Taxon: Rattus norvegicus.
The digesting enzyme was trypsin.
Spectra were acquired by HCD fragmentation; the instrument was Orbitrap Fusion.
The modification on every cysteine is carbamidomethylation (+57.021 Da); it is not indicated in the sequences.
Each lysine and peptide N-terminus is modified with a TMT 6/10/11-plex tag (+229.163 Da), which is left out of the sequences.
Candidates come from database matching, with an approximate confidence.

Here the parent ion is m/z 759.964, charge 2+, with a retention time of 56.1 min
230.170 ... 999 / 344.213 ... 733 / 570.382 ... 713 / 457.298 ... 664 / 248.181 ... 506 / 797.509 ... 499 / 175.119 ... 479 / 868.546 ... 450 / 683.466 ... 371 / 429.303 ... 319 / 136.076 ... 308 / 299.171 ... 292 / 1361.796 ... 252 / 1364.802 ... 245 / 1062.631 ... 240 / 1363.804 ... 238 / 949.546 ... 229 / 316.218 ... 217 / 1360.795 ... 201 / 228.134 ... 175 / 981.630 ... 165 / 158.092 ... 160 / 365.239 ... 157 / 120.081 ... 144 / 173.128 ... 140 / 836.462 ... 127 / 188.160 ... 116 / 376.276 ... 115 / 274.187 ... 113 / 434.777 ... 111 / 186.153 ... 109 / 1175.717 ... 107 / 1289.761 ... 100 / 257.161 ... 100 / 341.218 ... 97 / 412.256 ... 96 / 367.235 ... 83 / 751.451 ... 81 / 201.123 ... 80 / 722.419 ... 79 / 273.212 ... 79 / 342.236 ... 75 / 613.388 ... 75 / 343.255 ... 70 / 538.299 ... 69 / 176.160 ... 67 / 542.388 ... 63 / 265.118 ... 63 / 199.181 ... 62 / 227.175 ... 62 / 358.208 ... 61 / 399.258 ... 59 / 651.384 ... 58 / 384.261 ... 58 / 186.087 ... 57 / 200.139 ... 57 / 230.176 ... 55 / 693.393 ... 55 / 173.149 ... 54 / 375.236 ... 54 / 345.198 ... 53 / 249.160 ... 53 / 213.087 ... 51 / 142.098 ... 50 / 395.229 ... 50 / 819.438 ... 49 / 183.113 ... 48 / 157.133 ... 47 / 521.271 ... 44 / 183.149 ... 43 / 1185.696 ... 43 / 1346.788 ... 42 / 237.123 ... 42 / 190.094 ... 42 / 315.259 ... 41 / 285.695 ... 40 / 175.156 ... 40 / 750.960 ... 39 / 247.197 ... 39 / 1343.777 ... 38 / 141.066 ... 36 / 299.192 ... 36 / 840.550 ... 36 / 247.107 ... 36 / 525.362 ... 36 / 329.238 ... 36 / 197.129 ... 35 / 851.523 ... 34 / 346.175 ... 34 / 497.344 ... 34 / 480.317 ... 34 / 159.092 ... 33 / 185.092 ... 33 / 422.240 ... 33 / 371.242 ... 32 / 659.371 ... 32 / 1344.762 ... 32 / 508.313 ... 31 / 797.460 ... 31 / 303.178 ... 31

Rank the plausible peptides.
NLLLNALYTVR
Confidence: almost certain, 99%

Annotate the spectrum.
immonium Y = 136.076 | y1-NH3 = 158.092 | internal TV-CO = 173.128 | y1 = 175.119 | internal TV-H2O = 183.113 | internal NA = 186.087 | internal LL-CO = 199.181 | internal LN-CO = 200.139 | internal TV = 201.123 | internal LL = 227.175 | internal LN = 228.134 | cleaved tag = 230.170 | internal YT-CO = 237.123 | internal YT-H2O = 247.107 | y2-NH3 = 257.161 | internal YT = 265.118 | y2 = 274.187 | internal LNA = 299.171 | a1 = 316.218 | internal LLN = 341.218 | b1 = 344.213 | y3-NH3 = 358.208 | y3 = 375.236 | internal LLNA = 412.256 | a2 = 429.303 | b2 = 457.298 | y4-NH3 = 521.271 | y4 = 538.299 | a3 = 542.388 | b3 = 570.382 | y5 = 651.384 | b4 = 683.466 | y6 = 722.419 | p-H2O^2 = 750.960 | p-NH3^2 = 751.451 | b5 = 797.509 | y7-NH3 = 819.438 | y7 = 836.462 | a6 = 840.550 | b6-NH3 = 851.523 | b6 = 868.546 | y8 = 949.546 | b7 = 981.630 | y9 = 1062.631 | y10 = 1175.717

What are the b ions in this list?
b1, b2, b3, b4, b5, b6 and b7.

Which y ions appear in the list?
y1, y2, y3, y4, y5, y6, y7, y8, y9 and y10.

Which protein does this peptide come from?
Sortilin-related receptor (Sorl1, P0DSP1), residues 1712 to 1722.

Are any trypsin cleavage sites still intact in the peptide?
Zero.